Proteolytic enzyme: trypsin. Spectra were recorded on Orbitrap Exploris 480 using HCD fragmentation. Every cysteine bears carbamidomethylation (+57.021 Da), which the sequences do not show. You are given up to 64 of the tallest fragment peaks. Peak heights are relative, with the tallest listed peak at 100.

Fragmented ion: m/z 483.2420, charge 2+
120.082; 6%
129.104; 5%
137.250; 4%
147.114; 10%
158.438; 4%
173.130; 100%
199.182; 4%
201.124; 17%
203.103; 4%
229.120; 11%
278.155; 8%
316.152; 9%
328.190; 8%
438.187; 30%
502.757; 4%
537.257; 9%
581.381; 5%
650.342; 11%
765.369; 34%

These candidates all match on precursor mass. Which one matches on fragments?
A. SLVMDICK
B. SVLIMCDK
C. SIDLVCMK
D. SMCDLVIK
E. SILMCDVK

Select C (SIDLVCMK). Matched b and y ion counts: 3 for A, 1 for B, 8 for C, 1 for D and 3 for E.

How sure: 99%
Assignments: y1 = 147.114, y2 = 278.155, y3 = 438.187, y4 = 537.257, y5 = 650.342, y6 = 765.369, b2 = 201.124, b3 = 316.152, y1-H2O = 129.104, a2 = 173.130, ID internal = 229.120, DLV internal = 328.190